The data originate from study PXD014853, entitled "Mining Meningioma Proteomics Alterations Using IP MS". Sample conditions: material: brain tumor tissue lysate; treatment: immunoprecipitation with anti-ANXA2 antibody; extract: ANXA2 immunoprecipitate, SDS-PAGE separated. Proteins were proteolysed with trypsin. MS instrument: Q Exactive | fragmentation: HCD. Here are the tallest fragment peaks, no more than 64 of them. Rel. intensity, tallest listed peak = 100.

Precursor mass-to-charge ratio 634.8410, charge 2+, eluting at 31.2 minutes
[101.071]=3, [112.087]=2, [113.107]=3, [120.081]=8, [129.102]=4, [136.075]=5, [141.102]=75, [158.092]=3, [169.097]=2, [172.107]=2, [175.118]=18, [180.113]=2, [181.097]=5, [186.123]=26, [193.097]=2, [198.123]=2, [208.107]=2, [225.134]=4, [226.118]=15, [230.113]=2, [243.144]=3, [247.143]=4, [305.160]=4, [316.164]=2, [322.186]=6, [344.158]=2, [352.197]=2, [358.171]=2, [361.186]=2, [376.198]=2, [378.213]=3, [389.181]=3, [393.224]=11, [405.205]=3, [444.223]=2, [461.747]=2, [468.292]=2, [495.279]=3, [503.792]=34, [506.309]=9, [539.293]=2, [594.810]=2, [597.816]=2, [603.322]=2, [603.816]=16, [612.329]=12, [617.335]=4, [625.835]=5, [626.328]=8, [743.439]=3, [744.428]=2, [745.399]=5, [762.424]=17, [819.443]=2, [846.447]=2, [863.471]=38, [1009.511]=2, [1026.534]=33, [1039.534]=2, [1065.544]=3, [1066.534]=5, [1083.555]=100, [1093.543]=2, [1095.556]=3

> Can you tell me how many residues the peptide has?
Number of residues: 10.

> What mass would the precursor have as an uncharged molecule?
The expression (m/z − 1.00728) × 2 evaluates to 1267.667 Da.

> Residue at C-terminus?
Arginine, R.

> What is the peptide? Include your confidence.
[Carbamidomethyl]-KGYTQQLAFR (confidence 0.90)

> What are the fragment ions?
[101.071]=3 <Imm-Q>, [112.087]=2 <Imm-R-NH3>, [113.107]=3 <?>, [120.081]=8 <Imm-F>, [129.102]=4 <?>, [136.075]=5 <Imm-Y>, [141.102]=75 <?>, [158.092]=3 <y1-NH3>, [169.097]=2 <?>, [172.107]=2 <?>, [175.118]=18 <y1>, [180.113]=2 <?>, [181.097]=5 <?>, [186.123]=26 <b1>, [193.097]=2 <?>, [198.123]=2 <?>, [208.107]=2 <?>, [225.134]=4 <b2-H2O>, [226.118]=15 <b2-NH3>, [230.113]=2 <TQ internal>, [243.144]=3 <b2>, [247.143]=4 <?>, [305.160]=4 <y2-NH3>, [316.164]=2 <?>, [322.186]=6 <y2>, [344.158]=2 <?>, [352.197]=2 <?>, [358.171]=2 <TQQ internal>, [361.186]=2 <?>, [376.198]=2 <y3-NH3>, [378.213]=3 <a3>, [389.181]=3 <b3-NH3>, [393.224]=11 <y3>, [405.205]=3 <?>, [444.223]=2 <?>, [461.747]=2 <?>, [468.292]=2 <?>, [495.279]=3 <?>, [503.792]=34 <?>, [506.309]=9 <y4>, [539.293]=2 <?>, [594.810]=2 <?>, [597.816]=2 <?>, [603.322]=2 <?>, [603.816]=16 <?>, [612.329]=12 <?>, [617.335]=4 <y5-NH3>, [625.835]=5 <prec-H2O(2+)>, [626.328]=8 <prec-NH3(2+)>, [743.439]=3 <?>, [744.428]=2 <?>, [745.399]=5 <y6-NH3>, [762.424]=17 <y6>, [819.443]=2 <?>, [846.447]=2 <y7-NH3>, [863.471]=38 <y7>, [1009.511]=2 <y8-NH3>, [1026.534]=33 <y8>, [1039.534]=2 <?>, [1065.544]=3 <y9-H2O>, [1066.534]=5 <y9-NH3>, [1083.555]=100 <y9>, [1093.543]=2 <?>, [1095.556]=3 <?>

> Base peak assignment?
m/z 1083.555 is y9: the last 9 residues (GYTQQLAFR), charge 1+.